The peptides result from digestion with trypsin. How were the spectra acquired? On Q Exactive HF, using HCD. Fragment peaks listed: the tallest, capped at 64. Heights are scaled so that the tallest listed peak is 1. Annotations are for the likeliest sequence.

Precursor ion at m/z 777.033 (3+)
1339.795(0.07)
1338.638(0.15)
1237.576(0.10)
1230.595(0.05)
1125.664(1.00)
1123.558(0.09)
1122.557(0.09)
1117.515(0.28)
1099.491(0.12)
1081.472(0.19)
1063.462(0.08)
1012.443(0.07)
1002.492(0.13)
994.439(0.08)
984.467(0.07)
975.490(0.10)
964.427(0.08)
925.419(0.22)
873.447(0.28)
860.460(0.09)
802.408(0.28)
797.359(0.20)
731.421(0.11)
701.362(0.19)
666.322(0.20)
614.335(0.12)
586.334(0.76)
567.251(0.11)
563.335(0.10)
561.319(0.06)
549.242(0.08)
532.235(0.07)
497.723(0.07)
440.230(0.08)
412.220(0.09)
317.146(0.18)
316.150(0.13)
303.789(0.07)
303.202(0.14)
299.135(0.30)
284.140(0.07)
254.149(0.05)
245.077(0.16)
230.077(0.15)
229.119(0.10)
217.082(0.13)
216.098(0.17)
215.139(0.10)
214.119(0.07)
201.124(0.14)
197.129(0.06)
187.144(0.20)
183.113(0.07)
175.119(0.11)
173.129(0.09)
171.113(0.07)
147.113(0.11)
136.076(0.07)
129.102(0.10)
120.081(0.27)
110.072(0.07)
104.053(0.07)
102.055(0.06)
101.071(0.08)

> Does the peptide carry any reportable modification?
No modifications to list.

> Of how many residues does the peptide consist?
21 residues long.

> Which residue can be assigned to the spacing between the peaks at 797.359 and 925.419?
For a gap of 128.060, the match is glutamine (Q), with residue mass 128.059.

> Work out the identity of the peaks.
147.11 y1 +K | 303.20 y3 +GV | 586.33 y5 +PW | 701.36 y6 +D | 802.41 y7 +T | 873.45 y8 +A | 1002.49 y9 +E | 1117.52 y10 +D | 1230.60 y11 +L | 230.08 b2 +DN | 567.25 b5 +ISH | 666.32 b6 +V | 797.36 b7 +M | 925.42 b8 +Q | 1012.44 b9 +S | 1099.49 b10 +S | 129.10 y1-H2O | 984.47 y9-H2O | 549.24 b5-H2O | 994.44 b9-H2O | 497.72 b9-H2O(2+) | 1081.47 b10-H2O | 173.13 int IS-CO | 183.11 int IS-H2O | 201.12 int IS | 216.10 int QS | 217.08 int TD | 229.12 int LD | 245.08 int DE | 284.14 int PW | 316.15 int SLD | 440.23 int PWGV | 101.07 Imm-Q | 102.06 Imm-E | 104.05 Imm-M | 110.07 Imm-H

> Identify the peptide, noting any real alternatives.
DNISHVMQSSLDEATDPWGVK
Probability: 99%
Probable co-eluting peptide: ITTDFDEGLC(+57.02)LLR (2+), giving 175.12 y1 | 215.14 b2 | 561.32 y4 | 731.42 y6 | 860.46 y7 | 975.49 y8 | 1122.56 y9 | 1338.64 y11